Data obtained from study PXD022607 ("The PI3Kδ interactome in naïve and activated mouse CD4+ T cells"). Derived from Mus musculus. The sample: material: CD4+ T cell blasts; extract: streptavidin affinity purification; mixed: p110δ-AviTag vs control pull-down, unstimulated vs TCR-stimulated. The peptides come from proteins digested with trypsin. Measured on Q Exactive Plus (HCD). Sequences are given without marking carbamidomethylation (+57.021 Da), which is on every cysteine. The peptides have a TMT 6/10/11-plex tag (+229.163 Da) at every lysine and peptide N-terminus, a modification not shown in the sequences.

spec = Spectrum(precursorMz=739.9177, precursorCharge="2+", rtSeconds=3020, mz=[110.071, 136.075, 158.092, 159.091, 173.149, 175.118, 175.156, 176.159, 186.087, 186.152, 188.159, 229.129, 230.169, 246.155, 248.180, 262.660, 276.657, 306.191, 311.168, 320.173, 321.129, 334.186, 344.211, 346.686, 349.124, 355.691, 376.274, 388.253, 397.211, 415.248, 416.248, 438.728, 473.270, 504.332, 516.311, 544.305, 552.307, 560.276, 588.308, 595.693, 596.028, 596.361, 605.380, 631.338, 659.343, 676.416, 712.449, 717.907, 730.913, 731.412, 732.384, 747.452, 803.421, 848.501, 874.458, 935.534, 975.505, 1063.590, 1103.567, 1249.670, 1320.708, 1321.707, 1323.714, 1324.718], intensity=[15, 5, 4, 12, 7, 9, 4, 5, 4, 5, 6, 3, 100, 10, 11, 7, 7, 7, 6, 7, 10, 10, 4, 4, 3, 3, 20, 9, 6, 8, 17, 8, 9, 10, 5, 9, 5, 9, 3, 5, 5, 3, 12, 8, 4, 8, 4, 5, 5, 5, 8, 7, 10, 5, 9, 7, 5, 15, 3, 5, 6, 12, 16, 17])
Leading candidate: WGASTAATQK
ID confidence: 0.99
Molecular formula: C60[13C]8H109N15[15N]2O19; Calculated mass: 1477.8295 Da; Mass error: -5.8 ppm; Bonds covered: 9 of 9; Protein match: Apoptotic chromatin condensation inducer in the nucleus (Acin1, Q9JIX8); Location: 851-860; Residues the ladder does not order: none
Fragment matches: imm W (159.091); intact tag (230.169); y1 (376.274); a1 (388.253); b1 (416.248); b2 (473.270); y2 (504.332); a3 (516.311); b3 (544.305); y3 (605.380); b4 (631.338); y4 (676.416); parent-H2O(2+) (730.913); parent-NH3(2+) (731.412); b5 (732.384); y5 (747.452); b6 (803.421); y6 (848.501); b7 (874.458); y7 (935.534); b8 (975.505); y9 (1063.590); b9 (1103.567)